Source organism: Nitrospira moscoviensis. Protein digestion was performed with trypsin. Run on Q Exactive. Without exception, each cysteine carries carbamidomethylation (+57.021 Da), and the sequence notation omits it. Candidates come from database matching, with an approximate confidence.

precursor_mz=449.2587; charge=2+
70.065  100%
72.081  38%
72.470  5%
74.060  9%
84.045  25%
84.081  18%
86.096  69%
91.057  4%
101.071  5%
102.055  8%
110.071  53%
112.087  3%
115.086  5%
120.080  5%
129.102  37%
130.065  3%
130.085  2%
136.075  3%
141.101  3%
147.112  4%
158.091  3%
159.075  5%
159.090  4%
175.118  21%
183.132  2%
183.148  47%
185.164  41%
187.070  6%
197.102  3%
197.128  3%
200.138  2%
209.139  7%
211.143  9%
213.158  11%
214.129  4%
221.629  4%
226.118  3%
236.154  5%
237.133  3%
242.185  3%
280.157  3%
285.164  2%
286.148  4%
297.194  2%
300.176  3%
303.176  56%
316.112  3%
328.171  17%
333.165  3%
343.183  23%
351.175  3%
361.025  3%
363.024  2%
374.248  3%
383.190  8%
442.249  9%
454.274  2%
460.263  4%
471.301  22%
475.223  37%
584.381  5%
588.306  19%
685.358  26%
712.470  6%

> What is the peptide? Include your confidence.
VLPIGDQR, 0.99

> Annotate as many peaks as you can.
imm. P (70.065), imm. V (72.081), imm. Q-NH3 (84.045), imm. L/I (86.096), imm. Q (101.071), imm. R-NH3 (112.087), y1-NH3 (158.091), y1 (175.118), int. LP-CO (183.148), a2 (185.164), int. LP (211.143), b2 (213.158), y2-H2O (285.164), y2-NH3 (286.148), y2 (303.176), y6 2+ (343.183), int. PIGD (383.190), y4 (475.223), y5 (588.306), y6 (685.358)

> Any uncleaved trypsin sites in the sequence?
None were missed.

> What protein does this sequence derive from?
Plastocyanin-like domain-containing protein (NITMOv2_4529, A0A0K2GIY6), residues 1573 to 1580.